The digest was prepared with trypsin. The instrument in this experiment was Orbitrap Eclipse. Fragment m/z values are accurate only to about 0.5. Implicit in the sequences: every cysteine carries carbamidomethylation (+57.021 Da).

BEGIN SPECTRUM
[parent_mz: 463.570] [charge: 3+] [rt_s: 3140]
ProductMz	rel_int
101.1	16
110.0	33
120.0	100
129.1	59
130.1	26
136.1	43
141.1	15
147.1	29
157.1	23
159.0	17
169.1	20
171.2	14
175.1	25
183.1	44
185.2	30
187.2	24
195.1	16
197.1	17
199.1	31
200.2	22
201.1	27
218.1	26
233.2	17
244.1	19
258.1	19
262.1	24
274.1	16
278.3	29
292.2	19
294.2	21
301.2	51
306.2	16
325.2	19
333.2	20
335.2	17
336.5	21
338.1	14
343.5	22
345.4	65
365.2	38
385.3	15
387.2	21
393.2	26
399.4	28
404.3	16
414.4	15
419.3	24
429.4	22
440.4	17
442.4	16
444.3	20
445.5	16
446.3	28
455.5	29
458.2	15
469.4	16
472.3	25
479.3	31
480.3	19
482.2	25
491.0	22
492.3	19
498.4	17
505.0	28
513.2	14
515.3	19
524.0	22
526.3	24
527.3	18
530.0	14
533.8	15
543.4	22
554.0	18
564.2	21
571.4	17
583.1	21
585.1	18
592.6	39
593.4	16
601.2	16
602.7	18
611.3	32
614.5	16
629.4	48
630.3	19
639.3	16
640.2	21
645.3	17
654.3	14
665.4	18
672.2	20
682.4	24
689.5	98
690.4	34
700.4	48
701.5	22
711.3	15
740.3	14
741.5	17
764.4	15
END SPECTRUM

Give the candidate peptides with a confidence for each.
ADGHTFAPLNFAK
Chance of being right: 99%

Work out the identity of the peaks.
120.0 = F immonium | 689.5 = y6 | 345.4 = y6^2+ | 129.1 = y1-H2O | 700.4 = b7 | 629.4 = b6 | 592.6 = y5 | 365.2 = y3 | 690.4 = y6 isotope | 110.0 = H immonium | 479.3 = y4 | 399.4 = b8^2+ | 505.0 = y9^2+ | 201.1 = y2-NH3 | 218.1 = y2 | 482.2 = b5 | 187.2 = b2 | 701.5 = b7 isotope | 169.1 = b2-H2O | 244.1 = b3 | 630.3 = b6 isotope | 593.4 = y5 isotope